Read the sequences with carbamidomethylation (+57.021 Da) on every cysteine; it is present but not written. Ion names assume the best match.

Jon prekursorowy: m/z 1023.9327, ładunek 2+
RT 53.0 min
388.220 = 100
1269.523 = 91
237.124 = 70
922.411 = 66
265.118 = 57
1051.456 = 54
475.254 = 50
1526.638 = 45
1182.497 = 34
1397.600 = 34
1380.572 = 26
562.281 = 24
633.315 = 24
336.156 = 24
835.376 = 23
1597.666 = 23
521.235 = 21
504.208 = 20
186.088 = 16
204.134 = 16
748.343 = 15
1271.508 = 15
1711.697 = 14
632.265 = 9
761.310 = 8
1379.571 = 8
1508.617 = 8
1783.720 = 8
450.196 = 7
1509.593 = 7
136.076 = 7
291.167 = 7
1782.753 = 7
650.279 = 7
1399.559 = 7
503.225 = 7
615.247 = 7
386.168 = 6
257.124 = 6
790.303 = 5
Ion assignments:
- y2, 204.134
- y3, 291.167
- y4, 388.220
- y5, 475.254
- y6, 562.281
- y7, 633.315
- y8, 748.343
- y9, 835.376
- y10, 922.411
- y11, 1051.456
- y12, 1182.497
- y13, 1269.523
- y14, 1397.600
- y15, 1526.638
- y16, 1597.666
- y17, 1711.697
- y18, 1782.753
- b2, 265.118
- b3, 336.156
- b4, 450.196
- b5, 521.235
- b6, 650.279
- y14-H2O, 1379.571
- y14-NH3, 1380.572
- y15-H2O, 1508.617
- y15-NH3, 1509.593
- b5-H2O, 503.225
- b5-NH3, 504.208
- b6-H2O, 632.265
- b7-NH3, 761.310
- a2, 237.124
- int AN, 186.088
- int ANA, 257.124
- int ANAE, 386.168
- Y immonium, 136.076
Interpretation: TYANAEQSMESSDASSPSGK (confidence 99%)
Mods: none
Error: +1.2 ppm
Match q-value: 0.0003
Neutral mass: 2045.851 Da
Stretches of unproven order: T1-Y2, G19-K20

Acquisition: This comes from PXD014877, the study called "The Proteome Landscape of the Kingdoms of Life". Experimental condition: organism: Gallus gallus; fraction: high-pH fraction 7. Digestion: trypsin. How were the spectra acquired? On Q Exactive, using HCD.